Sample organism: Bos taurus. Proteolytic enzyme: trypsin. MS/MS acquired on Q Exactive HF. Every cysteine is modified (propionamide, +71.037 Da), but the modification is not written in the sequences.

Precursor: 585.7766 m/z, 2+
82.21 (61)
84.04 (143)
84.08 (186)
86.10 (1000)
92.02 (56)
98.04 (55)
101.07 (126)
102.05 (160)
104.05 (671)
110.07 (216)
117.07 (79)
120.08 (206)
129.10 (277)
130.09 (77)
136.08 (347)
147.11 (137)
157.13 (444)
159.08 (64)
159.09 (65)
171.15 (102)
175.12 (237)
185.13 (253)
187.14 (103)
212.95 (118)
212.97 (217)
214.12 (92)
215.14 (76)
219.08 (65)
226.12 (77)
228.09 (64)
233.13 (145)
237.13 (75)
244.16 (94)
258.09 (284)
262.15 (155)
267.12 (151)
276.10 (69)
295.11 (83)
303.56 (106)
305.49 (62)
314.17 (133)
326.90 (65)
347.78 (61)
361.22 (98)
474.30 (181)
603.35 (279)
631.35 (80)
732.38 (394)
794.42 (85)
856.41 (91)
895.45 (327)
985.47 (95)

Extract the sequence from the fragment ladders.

Precursor (2+) at m/z 585.7766: neutral mass 1169.539 Da.

y series (read from the C-terminus; start 19.018, water plus a proton):
y1 175.12: +156.10 = R
y2 262.15: +87.03 = S
y3 361.22: +99.07 = V
y4 474.30: +113.08 = L/I
y5 603.35: +129.05 = E
y6 732.38: +129.03 = E
y7 895.45: +163.07 = Y
MH+ - last y ion: 275.10 = possibly C(+71.04) + T, or M(+15.99) + Q

Result: {275.10}YEELVSR, incomplete where a mass is shown. L = Leu or Ile.

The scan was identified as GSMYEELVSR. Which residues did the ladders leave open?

275.10 Da is GSM, whose residues add up to 275.094.
The peptide's calculated mass is 1169.539 Da.

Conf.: firm
Peak assignments:
84.04,immonium E-H2O
86.10,immonium L/I
102.05,immonium E
104.05,immonium M
117.07,a_2
136.08,immonium Y
175.12,y_1
219.08,int. SM
258.09,b_3-H2O
262.15,y_2
267.12,int. MY-CO
276.10,b_3
295.11,int. MY
361.22,y_3
474.30,y_4
603.35,y_5
732.38,y_6
895.45,y_7